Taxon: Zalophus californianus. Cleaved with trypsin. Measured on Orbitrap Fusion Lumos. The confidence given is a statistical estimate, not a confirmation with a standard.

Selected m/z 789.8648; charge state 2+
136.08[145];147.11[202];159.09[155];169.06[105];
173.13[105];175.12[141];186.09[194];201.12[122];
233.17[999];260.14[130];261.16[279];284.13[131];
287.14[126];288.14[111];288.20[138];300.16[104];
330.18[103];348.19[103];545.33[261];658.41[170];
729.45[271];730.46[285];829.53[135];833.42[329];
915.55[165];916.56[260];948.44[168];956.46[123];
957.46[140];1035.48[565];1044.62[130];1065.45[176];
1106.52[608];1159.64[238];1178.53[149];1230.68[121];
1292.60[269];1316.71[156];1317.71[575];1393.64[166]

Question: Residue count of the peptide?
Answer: Length: 13 residues.

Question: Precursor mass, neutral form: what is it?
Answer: The calculation (m/z − 1.00728) × 2 returns 1577.715 Da.

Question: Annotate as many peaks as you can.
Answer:
175.12 → y1 +R
288.20 → y2 +L
833.42 → y6
948.44 → y7 +D
1035.48 → y8 +S
1106.52 → y9 +A
1292.60 → y10 +W
1393.64 → y11 +T
186.09 → b2 +GQ
287.14 → b3 +T
169.06 → b2-NH3
159.09 → immonium W

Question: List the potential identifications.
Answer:
* GQTWASDWTEELR (high)
Probable second peptide in the scan: FISADQSVALGELVK, 2+, precursor 788.93. Ions: y1 147.11, b2 261.16, b3 348.19, y5 545.33, y6 658.41, y7 729.45, y9 915.55, y13 1316.71